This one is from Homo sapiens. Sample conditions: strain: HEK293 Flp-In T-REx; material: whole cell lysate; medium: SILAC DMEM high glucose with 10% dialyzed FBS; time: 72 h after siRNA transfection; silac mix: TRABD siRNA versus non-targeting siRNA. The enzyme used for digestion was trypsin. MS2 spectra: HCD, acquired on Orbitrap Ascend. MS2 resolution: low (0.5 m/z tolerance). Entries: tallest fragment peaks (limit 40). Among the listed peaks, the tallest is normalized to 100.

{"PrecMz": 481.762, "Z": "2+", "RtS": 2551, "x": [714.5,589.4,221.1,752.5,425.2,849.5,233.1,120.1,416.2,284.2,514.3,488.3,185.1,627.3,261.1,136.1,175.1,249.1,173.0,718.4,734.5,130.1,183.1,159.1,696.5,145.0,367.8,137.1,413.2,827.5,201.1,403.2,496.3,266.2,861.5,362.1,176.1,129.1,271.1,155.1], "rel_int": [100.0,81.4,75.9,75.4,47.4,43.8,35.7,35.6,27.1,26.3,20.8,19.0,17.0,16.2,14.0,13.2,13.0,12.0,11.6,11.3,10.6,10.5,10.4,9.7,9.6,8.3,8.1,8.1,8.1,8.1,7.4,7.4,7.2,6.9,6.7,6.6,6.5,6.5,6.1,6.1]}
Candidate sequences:
1. TFSLTEVR(+10.01) (confidence 0.99)
Elemental formula: C36[13C]6H69N7[15N]4O14
Explained intensity: 39%
Bond coverage: 7 of 7
Observed mass: 961.509 Da
Order not shown by the fragments: none
Labelled peaks: 120.1 = immonium F | 185.1 = y1 | 221.1 = a2 | 249.1 = b2 | 266.2 = y2-18 | 284.2 = y2 | 413.2 = y3 | 496.3 = y4-18 | 514.3 = y4 | 627.3 = y5 | 714.5 = y6 | 861.5 = y7